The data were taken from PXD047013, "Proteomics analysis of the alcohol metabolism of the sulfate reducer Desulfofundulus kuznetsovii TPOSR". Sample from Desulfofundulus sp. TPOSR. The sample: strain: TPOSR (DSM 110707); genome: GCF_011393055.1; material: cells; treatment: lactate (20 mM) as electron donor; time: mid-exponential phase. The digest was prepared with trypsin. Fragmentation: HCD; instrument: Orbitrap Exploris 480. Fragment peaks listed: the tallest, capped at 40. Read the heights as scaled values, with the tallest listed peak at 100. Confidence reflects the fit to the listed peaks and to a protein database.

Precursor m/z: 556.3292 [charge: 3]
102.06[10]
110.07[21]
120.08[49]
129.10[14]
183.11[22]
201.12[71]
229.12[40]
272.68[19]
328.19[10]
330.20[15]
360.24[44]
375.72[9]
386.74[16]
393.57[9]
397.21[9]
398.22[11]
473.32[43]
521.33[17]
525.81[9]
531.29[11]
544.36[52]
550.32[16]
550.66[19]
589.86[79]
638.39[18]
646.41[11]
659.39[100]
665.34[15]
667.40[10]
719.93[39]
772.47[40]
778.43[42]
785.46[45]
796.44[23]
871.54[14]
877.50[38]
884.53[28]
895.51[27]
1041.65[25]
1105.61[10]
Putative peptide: EVFIHGLVLDALGRK
Confidence: firm, 99%
Modified residues: none | Chemical formula: C77H127N21O20 | Neutral mass: 1665.966 Da
Matched peaks: 360.24 = y(3) +GRK, 473.32 = y(4) +L, 544.36 = y(5) +A, 272.68 = y(5)^2, 659.39 = y(6) +D, 330.20 = y(6)^2, 772.47 = y(7) +L, 386.74 = y(7)^2, 871.54 = y(8) +V, 1041.65 = y(10) +GL, 521.33 = y(10)^2, 589.86 = y(11)^2 +H, 646.41 = y(12)^2 +I, 719.93 = y(13)^2 +F, 229.12 = b(2) +EV, 796.44 = b(7), 895.51 = b(8) +V, 129.10 = y(1)-H2O, 665.34 = b(6)-H2O, 778.43 = b(7)-H2O, 877.50 = b(8)-H2O, 1105.61 = b(10)-H2O, 102.06 = a(1), 201.12 = a(2), 550.32 = precursor-H2O^3, 550.66 = precursor-NH3^3, 328.19 = VLD internal, 110.07 = imm(H), 120.08 = imm(F)